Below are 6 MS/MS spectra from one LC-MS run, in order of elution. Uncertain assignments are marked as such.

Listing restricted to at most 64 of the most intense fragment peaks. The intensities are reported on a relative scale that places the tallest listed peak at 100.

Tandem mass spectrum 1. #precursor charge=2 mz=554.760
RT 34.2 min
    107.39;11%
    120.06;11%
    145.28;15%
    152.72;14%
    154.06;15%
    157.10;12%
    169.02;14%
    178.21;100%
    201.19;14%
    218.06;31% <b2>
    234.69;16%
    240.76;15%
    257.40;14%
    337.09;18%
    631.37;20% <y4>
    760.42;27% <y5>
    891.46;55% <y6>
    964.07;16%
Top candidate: GC(+57.02)MEK(+114.04)IEK
Chance of being right: 0.65
Other candidates: GC(+57.02)MEKIEK(+114.04) 0.25

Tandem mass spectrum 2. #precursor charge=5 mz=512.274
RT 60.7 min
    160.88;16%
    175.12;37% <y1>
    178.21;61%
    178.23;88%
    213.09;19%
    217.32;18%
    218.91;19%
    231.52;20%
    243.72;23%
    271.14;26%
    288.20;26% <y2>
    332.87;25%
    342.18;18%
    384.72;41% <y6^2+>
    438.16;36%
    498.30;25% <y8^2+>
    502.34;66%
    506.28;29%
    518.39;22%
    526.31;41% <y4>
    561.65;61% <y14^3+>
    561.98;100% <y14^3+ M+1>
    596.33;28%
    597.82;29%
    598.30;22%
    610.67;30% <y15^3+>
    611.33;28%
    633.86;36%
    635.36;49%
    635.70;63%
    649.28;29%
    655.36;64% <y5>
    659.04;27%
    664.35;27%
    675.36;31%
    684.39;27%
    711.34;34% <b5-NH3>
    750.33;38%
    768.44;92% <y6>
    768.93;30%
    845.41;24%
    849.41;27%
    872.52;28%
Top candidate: LK(+114.04)EENFFGPKEEVKLETHIR
Chance of being right: 0.70
Other candidates: LKEENFFGPK(+114.04)EEVKLETHIR 0.15

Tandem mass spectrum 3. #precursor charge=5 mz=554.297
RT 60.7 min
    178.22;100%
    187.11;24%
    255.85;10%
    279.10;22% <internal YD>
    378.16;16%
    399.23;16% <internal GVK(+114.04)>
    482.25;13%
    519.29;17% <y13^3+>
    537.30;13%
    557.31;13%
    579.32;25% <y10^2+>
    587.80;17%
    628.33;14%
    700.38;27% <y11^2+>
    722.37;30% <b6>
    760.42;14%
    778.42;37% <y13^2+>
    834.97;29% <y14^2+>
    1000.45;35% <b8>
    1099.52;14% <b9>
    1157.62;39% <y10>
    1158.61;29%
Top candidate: VKETTYYDVLGVK(+114.04)PNATQEELKK
Chance of being right: 0.90
Elemental formula: C123H199N31O41; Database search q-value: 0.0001

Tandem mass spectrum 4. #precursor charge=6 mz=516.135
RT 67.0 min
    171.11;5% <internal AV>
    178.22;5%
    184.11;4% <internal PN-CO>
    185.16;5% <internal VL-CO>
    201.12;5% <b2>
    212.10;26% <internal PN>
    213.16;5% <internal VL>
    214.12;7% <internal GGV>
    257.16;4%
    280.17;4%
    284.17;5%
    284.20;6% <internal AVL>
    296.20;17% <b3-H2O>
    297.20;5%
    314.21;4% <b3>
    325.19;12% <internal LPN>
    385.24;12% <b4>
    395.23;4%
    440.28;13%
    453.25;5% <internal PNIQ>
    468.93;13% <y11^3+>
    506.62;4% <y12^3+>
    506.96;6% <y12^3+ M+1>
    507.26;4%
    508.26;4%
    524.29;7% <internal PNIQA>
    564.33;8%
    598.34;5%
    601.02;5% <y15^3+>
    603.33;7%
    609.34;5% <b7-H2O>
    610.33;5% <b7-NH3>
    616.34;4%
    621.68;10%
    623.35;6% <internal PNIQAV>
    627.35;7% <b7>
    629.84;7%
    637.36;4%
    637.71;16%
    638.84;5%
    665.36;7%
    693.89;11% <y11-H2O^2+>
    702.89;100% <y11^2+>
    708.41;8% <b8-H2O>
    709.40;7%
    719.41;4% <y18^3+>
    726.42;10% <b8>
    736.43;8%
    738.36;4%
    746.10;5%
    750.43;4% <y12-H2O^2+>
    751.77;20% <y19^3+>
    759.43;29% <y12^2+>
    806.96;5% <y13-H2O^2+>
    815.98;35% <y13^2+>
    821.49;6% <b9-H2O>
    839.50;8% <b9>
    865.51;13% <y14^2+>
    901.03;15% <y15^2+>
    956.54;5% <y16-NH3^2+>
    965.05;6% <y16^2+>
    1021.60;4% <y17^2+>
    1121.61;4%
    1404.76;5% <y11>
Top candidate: VTIAQGGVLPNIQAVLLPKKTESHHK(+114.04)AK
Chance of being right: 0.35
Other candidates: VTIAQGGVLPNIQAVLLPK(+114.04)KTESHHKAK 0.30; VTIAQGGVLPNIQAVLLPKK(+114.04)TESHHKAK 0.25; VTIAQGGVLPNIQAVLLPKKTESHHKAK(+114.04) 0.10

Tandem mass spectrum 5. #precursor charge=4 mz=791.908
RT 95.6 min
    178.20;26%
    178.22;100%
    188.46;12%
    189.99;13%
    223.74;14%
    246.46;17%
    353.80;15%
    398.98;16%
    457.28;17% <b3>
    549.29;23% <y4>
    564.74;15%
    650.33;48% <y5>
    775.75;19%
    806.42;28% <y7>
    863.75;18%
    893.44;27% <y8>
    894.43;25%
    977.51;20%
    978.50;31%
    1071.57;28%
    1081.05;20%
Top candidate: TLK(+114.04)LTTPTYGDLNHLVSATMSGVTTC(+57.02)LR
Chance of being right: 0.60

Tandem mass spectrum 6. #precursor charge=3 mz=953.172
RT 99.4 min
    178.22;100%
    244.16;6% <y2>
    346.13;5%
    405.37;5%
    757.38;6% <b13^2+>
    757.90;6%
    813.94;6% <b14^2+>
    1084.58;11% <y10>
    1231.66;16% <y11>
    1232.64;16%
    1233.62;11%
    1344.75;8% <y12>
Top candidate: K(+114.04)AFEEAEKNAPAIIFIDELDAIAPK
Chance of being right: 0.40
Other candidates: KAFEEAEK(+114.04)NAPAIIFIDELDAIAPK 0.20

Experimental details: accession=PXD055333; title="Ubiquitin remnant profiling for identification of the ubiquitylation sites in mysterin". The sample under study is from Homo sapiens. Recorded for this sample: strain: HEK293T; material: cells; genotype: mysterin RING finger and ATPase mutant (H4014N/K2426A/K2775A) overexpression; extract: K-ε-GG ubiquitin remnant peptide enrichment. The proteins were cleaved with trypsin. The instrument in this experiment was Orbitrap Fusion Lumos; ions were fragmented by HCD.